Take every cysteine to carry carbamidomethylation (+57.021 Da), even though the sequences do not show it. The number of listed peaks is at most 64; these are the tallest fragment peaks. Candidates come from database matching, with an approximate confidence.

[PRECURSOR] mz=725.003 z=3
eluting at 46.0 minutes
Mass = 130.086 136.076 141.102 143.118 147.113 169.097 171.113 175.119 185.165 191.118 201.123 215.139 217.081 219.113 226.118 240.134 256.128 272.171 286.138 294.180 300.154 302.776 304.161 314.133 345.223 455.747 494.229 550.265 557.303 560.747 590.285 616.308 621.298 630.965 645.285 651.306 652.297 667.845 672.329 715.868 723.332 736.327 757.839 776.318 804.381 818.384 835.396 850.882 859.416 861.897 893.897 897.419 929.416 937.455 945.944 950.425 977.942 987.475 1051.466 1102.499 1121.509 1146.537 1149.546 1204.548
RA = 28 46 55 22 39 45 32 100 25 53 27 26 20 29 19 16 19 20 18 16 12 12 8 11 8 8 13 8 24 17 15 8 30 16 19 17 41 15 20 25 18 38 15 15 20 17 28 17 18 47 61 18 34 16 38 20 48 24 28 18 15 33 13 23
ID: FAPASGQGYDKTDVDALM(ox)DR
Assignment confidence: 99%
Modifications: oxidation on M18
Chemical formula: C92H141N25O34S
Order not fixed by the main ion series: F1-A2, S5-Q7, G8-D10, L17-D19
Annotated peaks: 136.076 -> Imm-Y; 175.119 -> y1; 191.118 -> a2; 219.113 -> b2; 240.134 -> int APA; 256.128 -> int PAS; 286.138 -> int VDA; 300.154 -> int DAL; 550.265 -> y4; 557.303 -> y5-CH4SO; 590.285 -> y10²⁺; 621.298 -> y5; 652.297 -> y18³⁺; 672.329 -> y6-CH4SO; 736.327 -> y6; 757.839 -> y13²⁺; 835.396 -> y7; 861.897 -> y16-CH4SO²⁺; 893.897 -> y16²⁺; 897.419 -> y17-CH4SO²⁺; 929.416 -> y17²⁺; 945.944 -> y18-CH4SO²⁺; 950.425 -> y8; 977.942 -> y18²⁺; 987.475 -> y9-CH4SO; 1051.466 -> y9

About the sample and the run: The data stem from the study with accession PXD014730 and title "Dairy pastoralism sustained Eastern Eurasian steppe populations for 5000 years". Conditions of this sample: organism: Homo sapiens (ancient); material: dental calculus; extract: demineralized, SP3 protein extraction. Cleaved with trypsin. Recorded on Q Exactive.